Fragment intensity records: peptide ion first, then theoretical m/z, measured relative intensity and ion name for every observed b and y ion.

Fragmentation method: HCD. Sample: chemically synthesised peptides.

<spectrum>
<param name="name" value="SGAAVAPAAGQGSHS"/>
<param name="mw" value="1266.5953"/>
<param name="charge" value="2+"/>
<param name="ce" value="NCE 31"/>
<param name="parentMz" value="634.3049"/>
<peak_list>
  <Peak mz="145.061" ab="4.0" assignment="b2"/>
  <Peak mz="216.098" ab="32.0" assignment="b3"/>
  <Peak mz="243.109" ab="3.0" assignment="y2"/>
  <Peak mz="287.135" ab="50.0" assignment="b4"/>
  <Peak mz="330.141" ab="2.0" assignment="y3"/>
  <Peak mz="386.203" ab="25.0" assignment="b5"/>
  <Peak mz="387.162" ab="4.0" assignment="y4"/>
  <Peak mz="406.188" ab="12.0" assignment="y9^2"/>
  <Peak mz="441.707" ab="6.0" assignment="y10^2"/>
  <Peak mz="457.241" ab="12.0" assignment="b6"/>
  <Peak mz="515.221" ab="2.0" assignment="y5"/>
  <Peak mz="572.242" ab="11.0" assignment="y6"/>
  <Peak mz="581.784" ab="1.0" assignment="b14^2"/>
  <Peak mz="643.279" ab="11.0" assignment="y7"/>
  <Peak mz="714.317" ab="6.0" assignment="y8"/>
  <Peak mz="811.369" ab="100.0" assignment="y9"/>
  <Peak mz="882.406" ab="52.0" assignment="y10"/>
  <Peak mz="981.475" ab="13.0" assignment="y11"/>
  <Peak mz="1052.512" ab="2.0" assignment="y12"/>
</peak_list>
</spectrum>

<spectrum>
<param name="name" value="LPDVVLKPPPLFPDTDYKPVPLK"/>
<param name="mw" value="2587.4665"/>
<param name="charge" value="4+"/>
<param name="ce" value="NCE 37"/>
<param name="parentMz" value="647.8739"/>
<peak_list>
  <Peak mz="147.113" ab="33.0" assignment="y1"/>
  <Peak mz="211.144" ab="44.0" assignment="b2"/>
  <Peak mz="260.197" ab="10.0" assignment="y2"/>
  <Peak mz="326.171" ab="21.0" assignment="b3"/>
  <Peak mz="357.250" ab="100.0" assignment="y3"/>
  <Peak mz="422.768" ab="7.0" assignment="y7^2"/>
  <Peak mz="425.239" ab="16.0" assignment="b4"/>
  <Peak mz="431.773" ab="3.0" assignment="b8^2"/>
  <Peak mz="480.282" ab="3.0" assignment="y8^2"/>
  <Peak mz="524.308" ab="33.0" assignment="b5"/>
  <Peak mz="528.826" ab="4.0" assignment="b10^2"/>
  <Peak mz="530.805" ab="7.0" assignment="y9^2"/>
  <Peak mz="543.968" ab="4.0" assignment="y14^3"/>
  <Peak mz="553.371" ab="53.0" assignment="y5"/>
  <Peak mz="576.319" ab="10.0" assignment="y15^3"/>
  <Peak mz="608.670" ab="9.0" assignment="y16^3"/>
  <Peak mz="636.845" ab="30.0" assignment="y11^2"/>
  <Peak mz="681.466" ab="12.0" assignment="y6"/>
  <Peak mz="710.380" ab="21.0" assignment="y12^2"/>
  <Peak mz="815.448" ab="15.0" assignment="y14^2"/>
  <Peak mz="844.529" ab="17.0" assignment="y7"/>
  <Peak mz="863.974" ab="37.0" assignment="y15^2"/>
  <Peak mz="912.501" ab="25.0" assignment="y16^2"/>
  <Peak mz="959.592" ab="10.0" assignment="b9"/>
  <Peak mz="1056.645" ab="5.0" assignment="b10"/>
  <Peak mz="1060.604" ab="11.0" assignment="y9"/>
  <Peak mz="1175.631" ab="11.0" assignment="y10"/>
  <Peak mz="1272.683" ab="49.0" assignment="y11"/>
  <Peak mz="1316.798" ab="3.0" assignment="b12"/>
  <Peak mz="1419.752" ab="6.0" assignment="y12"/>
  <Peak mz="1629.889" ab="5.0" assignment="y14"/>
</peak_list>
</spectrum>

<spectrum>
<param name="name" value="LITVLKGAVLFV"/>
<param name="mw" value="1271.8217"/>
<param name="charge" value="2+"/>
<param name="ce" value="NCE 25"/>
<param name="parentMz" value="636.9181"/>
<peak_list>
  <Peak mz="118.086" ab="10.0" assignment="y1"/>
  <Peak mz="227.175" ab="39.0" assignment="b2"/>
  <Peak mz="265.155" ab="100.0" assignment="y2"/>
  <Peak mz="328.223" ab="11.0" assignment="b3"/>
  <Peak mz="378.239" ab="8.0" assignment="y3"/>
  <Peak mz="427.292" ab="11.0" assignment="b4"/>
  <Peak mz="448.302" ab="7.0" assignment="b9^2"/>
  <Peak mz="477.307" ab="2.0" assignment="y4"/>
  <Peak mz="504.844" ab="13.0" assignment="b10^2"/>
  <Peak mz="540.376" ab="10.0" assignment="b5"/>
  <Peak mz="578.379" ab="6.0" assignment="b11^2"/>
  <Peak mz="605.366" ab="1.0" assignment="y6"/>
  <Peak mz="668.471" ab="2.0" assignment="b6"/>
  <Peak mz="733.461" ab="8.0" assignment="y7"/>
  <Peak mz="796.529" ab="8.0" assignment="b8"/>
  <Peak mz="846.545" ab="13.0" assignment="y8"/>
  <Peak mz="895.598" ab="36.0" assignment="b9"/>
  <Peak mz="945.613" ab="7.0" assignment="y9"/>
  <Peak mz="1008.682" ab="78.0" assignment="b10"/>
  <Peak mz="1046.661" ab="41.0" assignment="y10"/>
  <Peak mz="1155.750" ab="9.0" assignment="b11"/>
</peak_list>
</spectrum>

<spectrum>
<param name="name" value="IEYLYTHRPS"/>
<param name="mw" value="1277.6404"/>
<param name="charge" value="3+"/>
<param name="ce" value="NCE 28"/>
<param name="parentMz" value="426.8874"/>
<peak_list>
  <Peak mz="106.050" ab="3.0" assignment="y1"/>
  <Peak mz="203.103" ab="26.0" assignment="y2"/>
  <Peak mz="243.134" ab="41.0" assignment="b2"/>
  <Peak mz="248.635" ab="10.0" assignment="y4^2"/>
  <Peak mz="299.159" ab="15.0" assignment="y5^2"/>
  <Peak mz="359.204" ab="25.0" assignment="y3"/>
  <Peak mz="380.690" ab="54.0" assignment="y6^2"/>
  <Peak mz="406.197" ab="21.0" assignment="b3"/>
  <Peak mz="437.233" ab="52.0" assignment="y7^2"/>
  <Peak mz="496.263" ab="51.0" assignment="y4"/>
  <Peak mz="518.764" ab="100.0" assignment="y8^2"/>
  <Peak mz="583.285" ab="82.0" assignment="y9^2"/>
  <Peak mz="597.310" ab="80.0" assignment="y5"/>
  <Peak mz="760.374" ab="100.0" assignment="y6"/>
  <Peak mz="873.458" ab="26.0" assignment="y7"/>
</peak_list>
</spectrum>

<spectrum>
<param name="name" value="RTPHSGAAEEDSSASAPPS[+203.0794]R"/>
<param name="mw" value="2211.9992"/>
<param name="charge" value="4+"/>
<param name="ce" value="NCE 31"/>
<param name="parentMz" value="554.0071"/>
<peak_list>
  <Peak mz="175.119" ab="3.0" assignment="y1"/>
  <Peak mz="246.638" ab="4.0" assignment="b4^2"/>
  <Peak mz="258.156" ab="12.0" assignment="b2"/>
  <Peak mz="290.154" ab="4.0" assignment="b5^2"/>
  <Peak mz="318.664" ab="12.0" assignment="b6^2"/>
  <Peak mz="354.183" ab="51.0" assignment="b7^2"/>
  <Peak mz="389.701" ab="50.0" assignment="b8^2"/>
  <Peak mz="454.223" ab="69.0" assignment="b9^2"/>
  <Peak mz="492.268" ab="22.0" assignment="b4"/>
  <Peak mz="518.744" ab="46.0" assignment="b10^2"/>
  <Peak mz="576.257" ab="100.0" assignment="b11^2"/>
  <Peak mz="579.300" ab="8.0" assignment="b5"/>
  <Peak mz="619.773" ab="55.0" assignment="b12^2"/>
  <Peak mz="620.273" ab="32.0" assignment="y17^3"/>
  <Peak mz="663.289" ab="40.0" assignment="b13^2"/>
  <Peak mz="698.808" ab="29.0" assignment="b14^2"/>
  <Peak mz="707.358" ab="13.0" assignment="b7"/>
  <Peak mz="730.373" ab="4.0" assignment="y5"/>
  <Peak mz="742.324" ab="19.0" assignment="b15^2"/>
  <Peak mz="777.843" ab="11.0" assignment="b16^2"/>
  <Peak mz="778.395" ab="19.0" assignment="b8"/>
  <Peak mz="907.438" ab="14.0" assignment="b9"/>
  <Peak mz="975.474" ab="14.0" assignment="y8"/>
  <Peak mz="1036.481" ab="8.0" assignment="b10"/>
  <Peak mz="1151.508" ab="12.0" assignment="b11"/>
</peak_list>
</spectrum>

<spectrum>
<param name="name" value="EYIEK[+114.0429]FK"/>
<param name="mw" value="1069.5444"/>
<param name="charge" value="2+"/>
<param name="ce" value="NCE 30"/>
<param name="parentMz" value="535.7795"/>
<peak_list>
  <Peak mz="147.113" ab="32.0" assignment="y1"/>
  <Peak mz="293.113" ab="25.0" assignment="b2"/>
  <Peak mz="294.181" ab="28.0" assignment="y2"/>
  <Peak mz="389.193" ab="2.0" assignment="b5^2"/>
  <Peak mz="389.727" ab="15.0" assignment="y5^2"/>
  <Peak mz="406.197" ab="7.0" assignment="b3"/>
  <Peak mz="471.258" ab="2.0" assignment="y6^2"/>
  <Peak mz="536.319" ab="86.0" assignment="y3"/>
  <Peak mz="665.362" ab="100.0" assignment="y4"/>
  <Peak mz="778.446" ab="76.0" assignment="y5"/>
  <Peak mz="941.509" ab="4.0" assignment="y6"/>
</peak_list>
</spectrum>

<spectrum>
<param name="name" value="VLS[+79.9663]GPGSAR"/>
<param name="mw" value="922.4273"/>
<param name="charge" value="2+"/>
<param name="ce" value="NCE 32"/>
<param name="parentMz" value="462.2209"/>
<peak_list>
  <Peak mz="175.119" ab="49.0" assignment="y1"/>
  <Peak mz="213.160" ab="41.0" assignment="b2"/>
  <Peak mz="244.135" ab="37.0" assignment="y5^2"/>
  <Peak mz="246.156" ab="11.0" assignment="y2"/>
  <Peak mz="333.188" ab="9.0" assignment="y3"/>
  <Peak mz="380.158" ab="9.0" assignment="b3"/>
  <Peak mz="390.210" ab="30.0" assignment="y4"/>
  <Peak mz="412.687" ab="3.0" assignment="y8^2"/>
  <Peak mz="487.262" ab="84.0" assignment="y5"/>
  <Peak mz="544.284" ab="100.0" assignment="y6"/>
  <Peak mz="711.282" ab="56.0" assignment="y7"/>
  <Peak mz="824.366" ab="3.0" assignment="y8"/>
</peak_list>
</spectrum>

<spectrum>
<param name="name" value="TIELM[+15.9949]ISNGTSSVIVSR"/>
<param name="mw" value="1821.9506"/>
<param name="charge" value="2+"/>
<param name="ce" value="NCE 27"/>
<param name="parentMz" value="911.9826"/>
<peak_list>
  <Peak mz="175.119" ab="9.1" assignment="y1"/>
  <Peak mz="262.151" ab="36.4" assignment="y2"/>
  <Peak mz="344.182" ab="36.4" assignment="b3"/>
  <Peak mz="361.219" ab="36.4" assignment="y3"/>
  <Peak mz="474.303" ab="27.3" assignment="y4"/>
  <Peak mz="604.301" ab="27.3" assignment="b5"/>
  <Peak mz="717.385" ab="27.3" assignment="b6"/>
  <Peak mz="740.395" ab="18.2" assignment="y14^2"/>
  <Peak mz="747.436" ab="9.1" assignment="y7"/>
  <Peak mz="848.484" ab="9.1" assignment="y8"/>
  <Peak mz="905.505" ab="36.4" assignment="y9"/>
  <Peak mz="1019.548" ab="27.3" assignment="y10"/>
  <Peak mz="1106.580" ab="100.0" assignment="y11"/>
  <Peak mz="1219.664" ab="45.5" assignment="y12"/>
  <Peak mz="1366.699" ab="36.4" assignment="y13"/>
</peak_list>
</spectrum>

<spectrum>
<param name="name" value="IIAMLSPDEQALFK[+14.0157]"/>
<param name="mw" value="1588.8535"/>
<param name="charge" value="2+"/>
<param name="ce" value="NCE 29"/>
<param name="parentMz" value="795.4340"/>
<peak_list>
  <Peak mz="161.128" ab="1.0" assignment="y1"/>
  <Peak mz="227.175" ab="33.0" assignment="b2"/>
  <Peak mz="298.213" ab="53.0" assignment="b3"/>
  <Peak mz="308.197" ab="4.0" assignment="y2"/>
  <Peak mz="421.281" ab="4.0" assignment="y3"/>
  <Peak mz="429.253" ab="33.0" assignment="b4"/>
  <Peak mz="481.253" ab="10.0" assignment="y8^2"/>
  <Peak mz="492.318" ab="2.0" assignment="y4"/>
  <Peak mz="524.769" ab="6.0" assignment="y9^2"/>
  <Peak mz="542.337" ab="5.0" assignment="b5"/>
  <Peak mz="620.377" ab="3.0" assignment="y5"/>
  <Peak mz="749.419" ab="8.0" assignment="y6"/>
  <Peak mz="864.446" ab="4.0" assignment="y7"/>
  <Peak mz="961.499" ab="89.0" assignment="y8"/>
  <Peak mz="1048.531" ab="100.0" assignment="y9"/>
  <Peak mz="1161.615" ab="42.0" assignment="y10"/>
  <Peak mz="1292.656" ab="19.0" assignment="y11"/>
  <Peak mz="1363.693" ab="34.0" assignment="y12"/>
</peak_list>
</spectrum>

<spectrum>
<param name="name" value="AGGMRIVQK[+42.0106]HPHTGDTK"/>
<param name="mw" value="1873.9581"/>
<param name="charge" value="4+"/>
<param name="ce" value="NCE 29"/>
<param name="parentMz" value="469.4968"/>
<peak_list>
  <Peak mz="129.066" ab="14.0" assignment="b2"/>
  <Peak mz="147.113" ab="13.0" assignment="y1"/>
  <Peak mz="186.087" ab="1.0" assignment="b3"/>
  <Peak mz="248.160" ab="74.0" assignment="y2"/>
  <Peak mz="378.188" ab="10.0" assignment="y7^2"/>
  <Peak mz="420.209" ab="1.0" assignment="y4"/>
  <Peak mz="446.717" ab="2.0" assignment="y8^2"/>
  <Peak mz="473.229" ab="3.0" assignment="b5"/>
  <Peak mz="520.286" ab="3.0" assignment="y13^3"/>
  <Peak mz="521.257" ab="5.0" assignment="y5"/>
  <Peak mz="531.770" ab="6.0" assignment="y9^2"/>
  <Peak mz="543.276" ab="17.0" assignment="b15^3"/>
  <Peak mz="560.806" ab="1.0" assignment="b10^2"/>
  <Peak mz="563.967" ab="3.0" assignment="y14^3"/>
  <Peak mz="576.958" ab="4.0" assignment="b16^3"/>
  <Peak mz="582.974" ab="30.0" assignment="y15^3"/>
  <Peak mz="586.313" ab="5.0" assignment="b6"/>
  <Peak mz="595.799" ab="3.0" assignment="y10^2"/>
  <Peak mz="601.981" ab="100.0" assignment="y16^3"/>
  <Peak mz="658.315" ab="4.0" assignment="y6"/>
  <Peak mz="685.381" ab="4.0" assignment="b7"/>
  <Peak mz="755.368" ab="22.0" assignment="y7"/>
  <Peak mz="813.440" ab="1.0" assignment="b8"/>
  <Peak mz="983.545" ab="2.0" assignment="b9"/>
</peak_list>
</spectrum>

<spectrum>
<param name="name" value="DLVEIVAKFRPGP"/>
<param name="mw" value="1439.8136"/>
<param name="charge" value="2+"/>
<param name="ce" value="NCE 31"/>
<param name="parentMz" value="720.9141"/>
<peak_list>
  <Peak mz="229.118" ab="100.0" assignment="b2"/>
  <Peak mz="270.145" ab="18.0" assignment="y3"/>
  <Peak mz="328.187" ab="65.0" assignment="b3"/>
  <Peak mz="426.246" ab="12.0" assignment="y4"/>
  <Peak mz="436.261" ab="12.0" assignment="y8^2"/>
  <Peak mz="457.229" ab="86.0" assignment="b4"/>
  <Peak mz="492.803" ab="15.0" assignment="y9^2"/>
  <Peak mz="557.324" ab="28.0" assignment="y10^2"/>
  <Peak mz="570.313" ab="27.0" assignment="b5"/>
  <Peak mz="573.314" ab="35.0" assignment="y5"/>
  <Peak mz="606.859" ab="15.0" assignment="y11^2"/>
  <Peak mz="701.409" ab="30.0" assignment="y6"/>
  <Peak mz="772.446" ab="100.0" assignment="y7"/>
  <Peak mz="871.515" ab="98.0" assignment="y8"/>
  <Peak mz="984.599" ab="33.0" assignment="y9"/>
  <Peak mz="1113.641" ab="43.0" assignment="y10"/>
  <Peak mz="1171.683" ab="21.0" assignment="b10"/>
</peak_list>
</spectrum>

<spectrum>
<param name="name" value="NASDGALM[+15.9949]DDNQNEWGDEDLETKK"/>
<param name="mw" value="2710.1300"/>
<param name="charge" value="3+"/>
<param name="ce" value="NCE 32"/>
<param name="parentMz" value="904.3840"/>
<peak_list>
  <Peak mz="147.113" ab="14.0" assignment="y1"/>
  <Peak mz="186.087" ab="100.0" assignment="b2"/>
  <Peak mz="273.119" ab="13.0" assignment="b3"/>
  <Peak mz="275.208" ab="16.0" assignment="y2"/>
  <Peak mz="376.255" ab="31.0" assignment="y3"/>
  <Peak mz="388.146" ab="8.0" assignment="b4"/>
  <Peak mz="431.729" ab="3.0" assignment="y7^2"/>
  <Peak mz="445.168" ab="8.0" assignment="b5"/>
  <Peak mz="505.298" ab="25.0" assignment="y4"/>
  <Peak mz="516.205" ab="11.0" assignment="b6"/>
  <Peak mz="517.754" ab="7.0" assignment="y9^2"/>
  <Peak mz="610.793" ab="12.0" assignment="y10^2"/>
  <Peak mz="618.382" ab="35.0" assignment="y5"/>
  <Peak mz="629.289" ab="4.0" assignment="b7"/>
  <Peak mz="675.315" ab="3.0" assignment="y11^2"/>
  <Peak mz="732.336" ab="4.0" assignment="y12^2"/>
  <Peak mz="733.409" ab="18.0" assignment="y6"/>
  <Peak mz="776.324" ab="3.0" assignment="b8"/>
  <Peak mz="796.365" ab="3.0" assignment="y13^2"/>
  <Peak mz="853.387" ab="8.0" assignment="y14^2"/>
  <Peak mz="862.452" ab="32.0" assignment="y7"/>
  <Peak mz="910.900" ab="8.0" assignment="y15^2"/>
  <Peak mz="968.414" ab="14.0" assignment="y16^2"/>
  <Peak mz="977.479" ab="18.0" assignment="y8"/>
  <Peak mz="1034.500" ab="100.0" assignment="y9"/>
  <Peak mz="1041.932" ab="17.0" assignment="y17^2"/>
  <Peak mz="1098.474" ab="16.0" assignment="y18^2"/>
  <Peak mz="1133.992" ab="7.0" assignment="y19^2"/>
  <Peak mz="1162.503" ab="15.0" assignment="y20^2"/>
  <Peak mz="1220.016" ab="7.0" assignment="y21^2"/>
  <Peak mz="1220.579" ab="59.0" assignment="y10"/>
  <Peak mz="1263.532" ab="16.0" assignment="y22^2"/>
  <Peak mz="1349.622" ab="17.0" assignment="y11"/>
  <Peak mz="1463.665" ab="22.0" assignment="y12"/>
  <Peak mz="1591.724" ab="5.0" assignment="y13"/>
  <Peak mz="1705.766" ab="5.0" assignment="y14"/>
  <Peak mz="1820.793" ab="4.0" assignment="y15"/>
</peak_list>
</spectrum>

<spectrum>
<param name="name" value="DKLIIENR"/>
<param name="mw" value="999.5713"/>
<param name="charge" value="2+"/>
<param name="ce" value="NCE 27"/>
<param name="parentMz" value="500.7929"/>
<peak_list>
  <Peak mz="175.119" ab="3.0" assignment="y1"/>
  <Peak mz="244.129" ab="48.0" assignment="b2"/>
  <Peak mz="289.162" ab="15.0" assignment="y2"/>
  <Peak mz="357.213" ab="44.0" assignment="b3"/>
  <Peak mz="418.204" ab="18.0" assignment="y3"/>
  <Peak mz="443.279" ab="27.0" assignment="y7^2"/>
  <Peak mz="470.297" ab="23.0" assignment="b4"/>
  <Peak mz="531.289" ab="75.0" assignment="y4"/>
  <Peak mz="583.381" ab="4.0" assignment="b5"/>
  <Peak mz="644.373" ab="100.0" assignment="y5"/>
  <Peak mz="712.424" ab="2.0" assignment="b6"/>
  <Peak mz="757.457" ab="84.0" assignment="y6"/>
</peak_list>
</spectrum>

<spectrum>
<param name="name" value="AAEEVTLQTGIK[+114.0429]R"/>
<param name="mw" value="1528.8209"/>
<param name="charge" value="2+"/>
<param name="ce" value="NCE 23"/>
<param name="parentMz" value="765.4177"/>
<peak_list>
  <Peak mz="143.081" ab="3.0" assignment="b2"/>
  <Peak mz="175.119" ab="21.0" assignment="y1"/>
  <Peak mz="272.124" ab="6.0" assignment="b3"/>
  <Peak mz="401.167" ab="32.0" assignment="b4"/>
  <Peak mz="417.257" ab="11.0" assignment="y2"/>
  <Peak mz="500.235" ab="32.0" assignment="b5"/>
  <Peak mz="530.341" ab="9.0" assignment="y3"/>
  <Peak mz="587.362" ab="36.0" assignment="y4"/>
  <Peak mz="601.283" ab="25.0" assignment="b6"/>
  <Peak mz="629.859" ab="19.0" assignment="y10^2"/>
  <Peak mz="688.410" ab="50.0" assignment="y5"/>
  <Peak mz="694.381" ab="22.0" assignment="y11^2"/>
  <Peak mz="714.367" ab="21.0" assignment="b7"/>
  <Peak mz="816.469" ab="74.0" assignment="y6"/>
  <Peak mz="842.425" ab="16.0" assignment="b8"/>
  <Peak mz="929.553" ab="39.0" assignment="y7"/>
  <Peak mz="943.473" ab="15.0" assignment="b9"/>
  <Peak mz="1030.600" ab="100.0" assignment="y8"/>
  <Peak mz="1129.669" ab="18.0" assignment="y9"/>
  <Peak mz="1355.717" ab="11.0" assignment="b12"/>
</peak_list>
</spectrum>